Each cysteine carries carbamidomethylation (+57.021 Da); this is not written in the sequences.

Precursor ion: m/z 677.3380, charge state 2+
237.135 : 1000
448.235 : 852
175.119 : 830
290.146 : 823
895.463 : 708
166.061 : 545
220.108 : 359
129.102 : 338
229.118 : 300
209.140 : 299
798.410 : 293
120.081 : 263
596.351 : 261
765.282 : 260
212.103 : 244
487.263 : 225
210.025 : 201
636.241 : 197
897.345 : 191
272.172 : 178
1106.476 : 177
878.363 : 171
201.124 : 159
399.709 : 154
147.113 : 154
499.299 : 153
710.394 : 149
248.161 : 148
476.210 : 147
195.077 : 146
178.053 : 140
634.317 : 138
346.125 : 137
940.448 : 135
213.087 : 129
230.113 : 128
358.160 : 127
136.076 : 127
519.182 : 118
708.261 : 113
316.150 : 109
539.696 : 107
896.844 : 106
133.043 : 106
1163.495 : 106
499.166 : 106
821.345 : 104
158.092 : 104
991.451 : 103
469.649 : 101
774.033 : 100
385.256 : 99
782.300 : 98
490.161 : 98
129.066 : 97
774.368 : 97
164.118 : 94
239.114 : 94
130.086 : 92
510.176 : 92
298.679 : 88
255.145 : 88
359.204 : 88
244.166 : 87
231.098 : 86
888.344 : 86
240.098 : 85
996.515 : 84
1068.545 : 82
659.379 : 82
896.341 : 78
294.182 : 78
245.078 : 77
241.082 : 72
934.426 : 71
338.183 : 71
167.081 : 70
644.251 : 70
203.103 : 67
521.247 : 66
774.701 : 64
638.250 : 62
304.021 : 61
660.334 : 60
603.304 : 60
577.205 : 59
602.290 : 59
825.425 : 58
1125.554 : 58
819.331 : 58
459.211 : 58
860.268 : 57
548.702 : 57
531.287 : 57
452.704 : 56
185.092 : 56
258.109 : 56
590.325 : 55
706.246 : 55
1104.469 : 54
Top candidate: IDETPPVDQPSR [98%]
Formula: C57H92N16O22
Monoisotopic mass: 1352.6572 Da
Precursor error: +3.1 ppm
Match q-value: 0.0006
Protein: Serine/threonine-protein phosphatase 2A activator (PTPA, Q15257)
Residues: 123-134
Specificity: one end was not made by the enzyme
Ion assignments: 448.24 -> y8^2 | 175.12 -> y1 | 895.46 -> y8 | 229.12 -> b2 | 798.41 -> y7 | 487.26 -> y4 | 201.12 -> a2 | 399.71 -> y7^2 | 634.32 -> internal PPVDQP | 346.13 -> internal DET | 358.16 -> b3 | 158.09 -> y1-NH3 | 359.20 -> y3 | 996.52 -> y9 | 294.18 -> internal PPV | 602.29 -> y5 | 1125.55 -> y10 | 459.21 -> b4

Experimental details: Species sampled: Homo sapiens. Sample details: material: oocyte (single cell); time: germinal vesicle stage; treatment: none (immature). Digest: trypsin. Spectra from Q Exactive HF, fragmentation method HCD.